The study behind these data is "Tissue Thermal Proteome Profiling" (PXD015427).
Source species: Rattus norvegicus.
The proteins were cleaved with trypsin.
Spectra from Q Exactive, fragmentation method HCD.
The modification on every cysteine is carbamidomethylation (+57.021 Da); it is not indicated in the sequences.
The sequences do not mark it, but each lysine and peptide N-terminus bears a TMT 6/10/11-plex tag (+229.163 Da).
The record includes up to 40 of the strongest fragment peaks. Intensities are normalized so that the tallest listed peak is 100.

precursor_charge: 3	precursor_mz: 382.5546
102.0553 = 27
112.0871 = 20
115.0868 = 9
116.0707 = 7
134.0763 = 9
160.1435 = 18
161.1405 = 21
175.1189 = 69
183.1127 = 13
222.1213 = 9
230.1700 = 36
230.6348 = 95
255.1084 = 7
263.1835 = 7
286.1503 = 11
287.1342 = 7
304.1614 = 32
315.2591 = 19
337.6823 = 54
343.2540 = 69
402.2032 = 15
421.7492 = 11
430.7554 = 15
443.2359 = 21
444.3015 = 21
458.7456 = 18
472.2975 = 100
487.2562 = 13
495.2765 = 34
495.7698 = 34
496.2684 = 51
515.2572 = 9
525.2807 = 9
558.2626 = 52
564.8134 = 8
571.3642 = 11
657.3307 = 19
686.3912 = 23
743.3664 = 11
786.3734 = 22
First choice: LEVDRER (confidence 99%)
Modifications: only the fixed ones; Chemical formula: C45[13C]4H85N14[15N]O16; Calculated monoisotopic mass: 1144.6403 Da; Precursor error: +1.4 ppm; Intensity explained: 72%; From protein: Anion exchange protein 2 (Slc4a2, P23347); Position in protein: 475-481; Protein's organism: Rattus norvegicus; Precursor neutral mass: 1144.642 Da; Order not shown by the fragments: none
Identified fragments:
mz,ion
472.2975,b2
230.6348,y3++
175.1189,y1
343.2540,b1
337.6823,y5++
558.2626,y4-NH3
230.1700,whole tag
304.1614,y2
102.0553,E immonium
686.3912,b4
786.3734,y6-NH3
443.2359,y3-NH3
444.3015,a2
112.0871,R-NH3 immonium
315.2591,a1
657.3307,y5-NH3
402.2032,y6++
286.1503,y2-H2O
421.7492,b5++
571.3642,b3
222.1213,y3-NH3++
287.1342,y2-NH3